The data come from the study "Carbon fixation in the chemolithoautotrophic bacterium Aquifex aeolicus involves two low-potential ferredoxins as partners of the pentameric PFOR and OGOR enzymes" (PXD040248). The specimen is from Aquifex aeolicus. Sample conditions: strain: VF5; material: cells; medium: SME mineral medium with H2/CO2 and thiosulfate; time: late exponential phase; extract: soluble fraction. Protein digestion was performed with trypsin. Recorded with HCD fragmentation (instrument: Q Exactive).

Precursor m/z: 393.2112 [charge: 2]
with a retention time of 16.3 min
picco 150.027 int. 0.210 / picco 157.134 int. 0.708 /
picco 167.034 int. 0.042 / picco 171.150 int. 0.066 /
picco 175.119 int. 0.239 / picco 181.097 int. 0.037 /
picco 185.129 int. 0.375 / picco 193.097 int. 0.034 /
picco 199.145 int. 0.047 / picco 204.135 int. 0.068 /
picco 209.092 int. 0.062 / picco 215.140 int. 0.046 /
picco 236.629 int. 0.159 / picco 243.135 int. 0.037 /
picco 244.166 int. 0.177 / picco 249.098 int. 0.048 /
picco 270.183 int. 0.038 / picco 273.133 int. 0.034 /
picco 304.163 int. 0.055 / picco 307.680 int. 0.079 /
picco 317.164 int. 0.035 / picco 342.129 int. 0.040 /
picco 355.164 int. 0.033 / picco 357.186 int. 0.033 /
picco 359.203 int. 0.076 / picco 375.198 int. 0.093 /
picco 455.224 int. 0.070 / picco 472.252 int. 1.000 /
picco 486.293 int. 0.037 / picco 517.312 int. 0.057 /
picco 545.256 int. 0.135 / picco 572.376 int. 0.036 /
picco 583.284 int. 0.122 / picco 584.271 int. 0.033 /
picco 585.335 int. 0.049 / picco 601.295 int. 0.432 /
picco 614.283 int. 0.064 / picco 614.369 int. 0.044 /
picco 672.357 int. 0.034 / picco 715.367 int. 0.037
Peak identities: 175.119: y1 +R | 304.163: y2 +E | 375.198: y3 +A | 472.252: y4 +P | 236.629: y4++ | 601.295: y5 +E | 185.129: b2 +AL | 357.186: y3-H2O | 455.224: y4-NH3 | 583.284: y5-H2O | 584.271: y5-NH3 | 157.134: a2 | 215.140: int LE-CO | 243.135: int LE
Candidate peptides:
1. ALEPAER (confidence 0.99)
Precursor mass error: -0.1 ppm | Bond coverage: 5 of 6 | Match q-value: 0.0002